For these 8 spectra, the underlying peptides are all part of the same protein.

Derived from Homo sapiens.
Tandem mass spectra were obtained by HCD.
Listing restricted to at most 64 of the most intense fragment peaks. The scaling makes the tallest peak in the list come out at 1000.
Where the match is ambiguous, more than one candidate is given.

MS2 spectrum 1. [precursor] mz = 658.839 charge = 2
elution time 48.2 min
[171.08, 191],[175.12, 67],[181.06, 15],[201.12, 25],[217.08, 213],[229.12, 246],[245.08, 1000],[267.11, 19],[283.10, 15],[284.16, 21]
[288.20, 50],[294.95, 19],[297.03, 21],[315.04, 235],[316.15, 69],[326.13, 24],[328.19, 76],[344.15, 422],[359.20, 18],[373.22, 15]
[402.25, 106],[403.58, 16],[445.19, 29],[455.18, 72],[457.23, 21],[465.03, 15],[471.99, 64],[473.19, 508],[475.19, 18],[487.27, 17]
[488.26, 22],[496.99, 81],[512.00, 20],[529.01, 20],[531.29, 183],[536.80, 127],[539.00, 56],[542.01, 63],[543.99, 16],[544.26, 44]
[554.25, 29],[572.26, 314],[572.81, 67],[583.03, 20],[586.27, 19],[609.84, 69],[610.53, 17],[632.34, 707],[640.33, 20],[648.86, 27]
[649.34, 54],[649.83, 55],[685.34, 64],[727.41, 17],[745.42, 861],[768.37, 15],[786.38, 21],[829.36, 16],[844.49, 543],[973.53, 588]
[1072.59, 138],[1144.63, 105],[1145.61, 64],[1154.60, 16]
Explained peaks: y1 175.12, internal EV-CO 201.12, a2 217.08, internal EV 229.12, b2 245.08, y2 288.20, a3 316.15, b3-H2O 326.13, internal VEV 328.19, b3 344.15, y6++ 373.22, y3 402.25, a4 445.19, b4-H2O 455.18, internal EVEV 457.23, b4 473.19, y8++ 487.27, y4 531.29, y9++ 536.80, a5 544.26, b5-H2O 554.25, b5 572.26, y5 632.34, prec-H2O++ 649.83, b6 685.34, y6-H2O 727.41, y6 745.42, b7 786.38, y7 844.49, y8 973.53, y9 1072.59
Best hit: DEVEVLTENLR
Confidence: 0.99

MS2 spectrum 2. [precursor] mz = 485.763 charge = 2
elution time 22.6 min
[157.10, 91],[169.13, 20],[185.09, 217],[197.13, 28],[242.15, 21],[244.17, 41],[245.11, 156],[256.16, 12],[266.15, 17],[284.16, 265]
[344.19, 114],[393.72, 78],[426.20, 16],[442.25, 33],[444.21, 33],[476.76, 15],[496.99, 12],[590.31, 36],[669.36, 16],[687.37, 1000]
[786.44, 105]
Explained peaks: a2 157.10, internal PV-CO 169.13, b2 185.09, internal PV 197.13, y2 244.17, a3 256.16, b3-H2O 266.15, b3 284.16, y7++ 344.19, y8++ 393.72, y9++ 442.25, internal PSSTA 444.21, prec-H2O++ 476.76, y6 590.31, y7-H2O 669.36, y7 687.37, y8 786.44
Best hit: SPVPSSTAPK
Confidence: 0.99

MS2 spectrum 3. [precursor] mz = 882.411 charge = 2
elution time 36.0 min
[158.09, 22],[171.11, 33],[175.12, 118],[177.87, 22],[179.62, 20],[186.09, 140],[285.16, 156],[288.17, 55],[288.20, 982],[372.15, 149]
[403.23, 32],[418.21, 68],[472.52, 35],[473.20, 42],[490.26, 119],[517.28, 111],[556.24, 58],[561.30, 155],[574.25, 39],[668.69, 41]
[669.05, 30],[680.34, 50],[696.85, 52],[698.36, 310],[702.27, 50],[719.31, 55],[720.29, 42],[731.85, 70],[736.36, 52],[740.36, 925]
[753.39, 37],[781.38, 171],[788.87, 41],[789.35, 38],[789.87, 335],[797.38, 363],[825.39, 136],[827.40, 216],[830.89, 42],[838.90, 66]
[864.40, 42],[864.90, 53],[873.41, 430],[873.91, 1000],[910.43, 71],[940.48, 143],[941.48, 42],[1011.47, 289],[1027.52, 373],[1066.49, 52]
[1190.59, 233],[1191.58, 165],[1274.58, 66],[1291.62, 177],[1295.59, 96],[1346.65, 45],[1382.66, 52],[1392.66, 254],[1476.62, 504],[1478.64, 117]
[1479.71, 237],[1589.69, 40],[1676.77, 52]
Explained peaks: a2 158.09, y1 175.12, b2 186.09, y2 288.20, b4 372.15, y3 403.23, b5 473.20, y4 490.26, b6-H2O 556.24, y5 561.30, b6 574.25, y6-H2O 680.34, y12++ 696.85, y6 698.36, b7-H2O 719.31, b7-NH3 720.29, y14++ 789.87, y15++ 825.39, y7 827.40, prec-H2O++ 873.41, prec-NH3++ 873.91, y8 940.48, y9 1027.52, b10 1066.49, y10 1190.59, b12 1274.58, y11 1291.62, y12 1392.66, b14 1476.62, b15 1589.69
Best hit: NAGETTYSLEHASDLR
Confidence: 0.99

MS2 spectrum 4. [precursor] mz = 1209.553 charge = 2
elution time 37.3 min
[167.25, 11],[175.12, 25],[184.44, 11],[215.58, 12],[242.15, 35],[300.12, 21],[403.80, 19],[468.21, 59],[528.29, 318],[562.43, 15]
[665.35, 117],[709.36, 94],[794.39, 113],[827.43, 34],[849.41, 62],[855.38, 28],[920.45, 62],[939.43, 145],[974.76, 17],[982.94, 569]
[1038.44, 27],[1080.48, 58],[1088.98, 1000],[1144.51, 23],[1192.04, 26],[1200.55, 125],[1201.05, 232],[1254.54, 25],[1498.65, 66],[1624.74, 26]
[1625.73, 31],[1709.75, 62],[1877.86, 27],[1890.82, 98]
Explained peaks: y1 175.12, b2 242.15, internal PDS 300.12, internal PDSPA 468.21, y4 528.29, y5 665.35, b7 709.36, y6 794.39, y14++ 855.38, b9 920.45, y16++ 939.43, y17++ 982.94, y19-NH3++ 1080.48, y19++ 1088.98, y20-NH3++ 1144.51, prec-H2O++ 1200.55, prec-NH3++ 1201.05, y10 1254.54, y12 1498.65, y14 1709.75, y16 1877.86, b17 1890.82
Best hit: IQPDSPAPNPFSEEDEHPQQR
Confidence: 0.99

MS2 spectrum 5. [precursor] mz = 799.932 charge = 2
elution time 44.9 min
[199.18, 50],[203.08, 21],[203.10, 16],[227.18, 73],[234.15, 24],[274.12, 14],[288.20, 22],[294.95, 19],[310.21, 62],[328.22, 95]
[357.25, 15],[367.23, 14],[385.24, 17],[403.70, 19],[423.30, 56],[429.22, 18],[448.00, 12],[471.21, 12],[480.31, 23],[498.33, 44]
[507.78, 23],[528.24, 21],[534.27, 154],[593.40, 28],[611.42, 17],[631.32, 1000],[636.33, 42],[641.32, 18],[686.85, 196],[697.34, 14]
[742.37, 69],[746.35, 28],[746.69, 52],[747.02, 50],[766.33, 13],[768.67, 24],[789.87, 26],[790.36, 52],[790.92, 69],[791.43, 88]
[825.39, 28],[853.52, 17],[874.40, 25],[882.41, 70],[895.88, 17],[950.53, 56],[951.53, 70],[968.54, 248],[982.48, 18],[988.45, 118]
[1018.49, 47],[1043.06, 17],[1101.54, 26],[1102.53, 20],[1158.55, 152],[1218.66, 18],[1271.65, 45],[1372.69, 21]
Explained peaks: a2 199.18, y2 203.10, b2 227.18, b3-H2O 310.21, b3 328.22, internal LTLG 385.24, b4-H2O 423.30, internal PPPH 429.22, b5-H2O 480.31, b5 498.33, y5 534.27, b6-H2O 593.40, b6 611.42, y6 631.32, y12++ 636.33, y13++ 686.85, y7 746.35, prec-H2O++ 790.92, b8 853.52, y8 874.40, b9-H2O 950.53, b9-NH3 951.53, b9 968.54, y9 988.45, y10 1101.54, y11 1158.55, y12 1271.65, y13 1372.69
Best hit: ILTLGLNQDPPPHPS
Confidence: 0.99

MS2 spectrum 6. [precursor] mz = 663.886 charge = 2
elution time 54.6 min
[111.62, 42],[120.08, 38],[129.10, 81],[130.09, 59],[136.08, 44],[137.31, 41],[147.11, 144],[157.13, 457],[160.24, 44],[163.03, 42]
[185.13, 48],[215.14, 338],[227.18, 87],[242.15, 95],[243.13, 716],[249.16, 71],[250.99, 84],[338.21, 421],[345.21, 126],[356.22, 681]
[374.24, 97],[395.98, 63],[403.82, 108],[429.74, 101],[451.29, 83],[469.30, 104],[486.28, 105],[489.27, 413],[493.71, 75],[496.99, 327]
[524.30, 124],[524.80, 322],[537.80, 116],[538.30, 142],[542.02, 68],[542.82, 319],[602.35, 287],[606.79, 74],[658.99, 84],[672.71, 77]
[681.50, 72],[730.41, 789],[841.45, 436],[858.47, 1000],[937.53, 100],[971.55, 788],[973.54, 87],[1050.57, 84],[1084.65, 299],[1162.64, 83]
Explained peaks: y1-H2O 129.10, y1-NH3 130.09, y1 147.11, a2 215.14, internal LL 227.18, internal LQ 242.15, b2 243.13, b3-H2O 338.21, b3 356.22, y3 374.24, y7++ 429.74, b4-H2O 451.29, b4 469.30, y8++ 486.28, y4 489.27, y9++ 542.82, y5 602.35, y6 730.41, y7-NH3 841.45, y7 858.47, y8 971.55, y9 1084.65, b10-H2O 1162.64
Best hit: ELLLQQIDNIK
Confidence: 0.99

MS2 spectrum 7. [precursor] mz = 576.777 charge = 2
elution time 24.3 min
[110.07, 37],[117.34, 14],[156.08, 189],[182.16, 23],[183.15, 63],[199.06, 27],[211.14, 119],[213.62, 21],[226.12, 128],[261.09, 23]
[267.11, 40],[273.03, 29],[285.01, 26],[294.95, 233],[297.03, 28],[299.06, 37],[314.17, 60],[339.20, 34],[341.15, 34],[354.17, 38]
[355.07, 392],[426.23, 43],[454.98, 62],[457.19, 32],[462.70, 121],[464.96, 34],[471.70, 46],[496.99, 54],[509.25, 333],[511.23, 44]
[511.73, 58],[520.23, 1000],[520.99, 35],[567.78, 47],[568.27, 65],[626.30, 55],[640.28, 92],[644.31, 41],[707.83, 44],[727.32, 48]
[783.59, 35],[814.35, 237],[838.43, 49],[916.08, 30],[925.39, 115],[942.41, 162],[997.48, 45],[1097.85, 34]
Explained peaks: immonium H 110.07, y1 156.08, a2 183.15, b2 211.14, internal PQ 226.12, y2-NH3 267.11, b3 339.20, internal PQQ 354.17, b4 426.23, y8-H2O++ 462.70, y8++ 471.70, y4 509.25, y9-H2O++ 511.23, y9-NH3++ 511.73, y9++ 520.23, prec-H2O++ 567.78, prec-NH3++ 568.27, b6-H2O 626.30, y5 640.28, b6 644.31, y6 727.32, y7 814.35, y8-NH3 925.39, y8 942.41, b9 997.48
Best hit: LPQSSMPQQH
Confidence: 0.99

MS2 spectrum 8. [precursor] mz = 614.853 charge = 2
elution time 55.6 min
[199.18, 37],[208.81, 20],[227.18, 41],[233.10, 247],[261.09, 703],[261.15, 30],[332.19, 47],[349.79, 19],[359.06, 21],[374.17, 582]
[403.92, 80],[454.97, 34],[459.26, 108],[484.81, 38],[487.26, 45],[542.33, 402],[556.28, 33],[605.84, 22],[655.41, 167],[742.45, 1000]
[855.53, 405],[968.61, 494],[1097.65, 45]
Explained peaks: internal LI-CO 199.18, internal LI 227.18, a2 233.10, b2 261.09, y2 261.15, y3 332.19, b3 374.17, a4 459.26, y9++ 484.81, b4 487.26, y5 542.33, b5-H2O 556.28, prec-H2O++ 605.84, y6 655.41, y7 742.45, y8 855.53, y9 968.61, y10 1097.65
Best hit: MELISLPLANK
Confidence: 0.99

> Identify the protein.
Rabenosyn-5 (RBSN, Q9H1K0).

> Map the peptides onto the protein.
MELISLPLANK (191-201), NAGETTYSLEHASDLR (304-319), ILTLGLNQDPPPHPS (336-350), SPVPSSTAPK (578-587), LPQSSMPQQH (611-620), IQPDSPAPNPFSEEDEHPQQR (680-700), ELLLQQIDNIK (737-747), DEVEVLTENLR (760-770).

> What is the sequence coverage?
105 of 784 residues covered (13%).